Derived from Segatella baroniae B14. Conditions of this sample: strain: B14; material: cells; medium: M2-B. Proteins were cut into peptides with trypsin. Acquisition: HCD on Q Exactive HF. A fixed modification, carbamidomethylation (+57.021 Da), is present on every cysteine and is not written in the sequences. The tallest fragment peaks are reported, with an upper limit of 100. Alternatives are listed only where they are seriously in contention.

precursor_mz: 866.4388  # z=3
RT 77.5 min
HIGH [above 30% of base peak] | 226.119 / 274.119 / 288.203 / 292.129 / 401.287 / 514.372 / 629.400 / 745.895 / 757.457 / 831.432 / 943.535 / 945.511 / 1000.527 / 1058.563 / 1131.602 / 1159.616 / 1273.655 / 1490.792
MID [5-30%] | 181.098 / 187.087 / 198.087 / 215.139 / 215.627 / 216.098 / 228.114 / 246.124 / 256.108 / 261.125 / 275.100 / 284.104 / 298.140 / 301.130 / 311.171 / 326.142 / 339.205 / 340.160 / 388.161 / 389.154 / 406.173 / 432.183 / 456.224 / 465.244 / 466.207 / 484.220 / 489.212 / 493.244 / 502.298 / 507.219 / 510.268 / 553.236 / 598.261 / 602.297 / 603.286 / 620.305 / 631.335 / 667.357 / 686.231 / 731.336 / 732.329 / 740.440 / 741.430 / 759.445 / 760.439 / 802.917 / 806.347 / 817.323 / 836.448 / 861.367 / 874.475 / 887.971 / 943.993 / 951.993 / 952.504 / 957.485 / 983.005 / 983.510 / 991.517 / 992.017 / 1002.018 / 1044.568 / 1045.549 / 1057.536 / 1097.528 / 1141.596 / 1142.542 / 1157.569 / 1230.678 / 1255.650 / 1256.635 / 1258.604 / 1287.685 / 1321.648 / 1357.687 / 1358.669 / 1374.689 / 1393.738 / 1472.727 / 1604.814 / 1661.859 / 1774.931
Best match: [-17.0265]-QVSWNPQIGNPYVSVADKELVDR (99%)
Modified residues: cyclisation to pyroglutamate on the N-terminus | Matched intensity: 37% | Bond coverage: 17 of 22 | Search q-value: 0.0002 | Precursor neutral mass: 2596.295 Da | Order not fixed by the main ion series: Q1-S3, L20-R23
Assigned peaks: y18^2 at 1000.527 | y13 at 1490.792 | y10 at 1131.602 | y13^2 at 745.895 | y8 at 945.511 | y15^2 at 831.432 | y16^2 at 887.971 | y11 at 1230.678 | y6 at 759.445 | a4 at 456.224 | int. SWN at 388.161 | int. PQIGN at 510.268 | y15 at 1661.859 | b4-H2O at 466.207 | y9 at 1044.568 | y18-NH3^2 at 992.017 | int. PQI at 339.205 | b4 at 484.220 | y7 at 874.475 | y12 at 1393.738 | y19^2 at 1057.536 | y16 at 1774.931 | y14 at 1604.814 | y17^2 at 951.993 | y5 at 631.335 | y4 at 502.298 | b3 at 298.140 | y6-H2O at 741.430 | y18-H2O^2 at 991.517 | b5 at 598.261 | b7-NH3 at 806.347 | y20-H2O^2 at 1141.596 | y14^2 at 802.917 | int. NPQ at 340.160